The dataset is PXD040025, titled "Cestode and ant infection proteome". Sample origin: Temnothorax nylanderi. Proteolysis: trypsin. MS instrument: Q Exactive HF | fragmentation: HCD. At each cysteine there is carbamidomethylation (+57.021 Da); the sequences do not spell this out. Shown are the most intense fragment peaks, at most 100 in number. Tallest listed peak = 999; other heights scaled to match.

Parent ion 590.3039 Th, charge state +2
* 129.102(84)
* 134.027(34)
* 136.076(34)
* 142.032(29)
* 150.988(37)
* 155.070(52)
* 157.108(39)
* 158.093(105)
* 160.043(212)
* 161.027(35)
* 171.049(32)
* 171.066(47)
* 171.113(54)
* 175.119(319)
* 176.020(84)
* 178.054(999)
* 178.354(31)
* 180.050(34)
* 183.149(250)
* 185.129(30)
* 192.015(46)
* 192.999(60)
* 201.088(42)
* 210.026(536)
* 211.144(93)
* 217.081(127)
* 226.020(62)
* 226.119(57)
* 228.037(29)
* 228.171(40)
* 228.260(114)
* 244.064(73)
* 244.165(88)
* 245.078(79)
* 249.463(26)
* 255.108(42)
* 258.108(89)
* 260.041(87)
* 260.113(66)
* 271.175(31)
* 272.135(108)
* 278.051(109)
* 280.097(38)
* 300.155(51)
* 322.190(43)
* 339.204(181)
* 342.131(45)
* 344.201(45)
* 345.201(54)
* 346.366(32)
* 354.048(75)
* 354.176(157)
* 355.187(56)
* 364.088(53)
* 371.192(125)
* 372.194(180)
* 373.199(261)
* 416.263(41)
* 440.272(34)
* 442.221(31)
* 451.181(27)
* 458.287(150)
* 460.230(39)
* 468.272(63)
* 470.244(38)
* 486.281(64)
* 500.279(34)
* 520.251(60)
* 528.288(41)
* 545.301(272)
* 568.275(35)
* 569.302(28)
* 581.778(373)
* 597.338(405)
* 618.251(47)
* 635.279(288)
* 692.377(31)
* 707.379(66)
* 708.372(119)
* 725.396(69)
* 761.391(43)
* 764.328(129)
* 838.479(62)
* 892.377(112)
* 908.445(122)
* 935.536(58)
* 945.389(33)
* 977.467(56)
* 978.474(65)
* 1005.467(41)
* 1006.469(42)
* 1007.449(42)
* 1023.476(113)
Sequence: DEPLQPQQPK (prob. 90%)
PTMs: none; Molecular formula: C51H82N14O18; Share of listed intensity explained: 13%; Cleavages seen: 6 of 9; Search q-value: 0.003; Residues whose order the peaks leave open: D1-E2, P9-K10
Fragment assignments: {"y2": 244.17, "y4": 500.28, "y5": 597.34, "y6": 725.40, "y7": 838.48, "y8": 935.54, "y8 2+": 468.27, "b2": 245.08, "b3": 342.13, "y1-H2O": 129.10, "y6-NH3": 708.37, "a2": 217.08}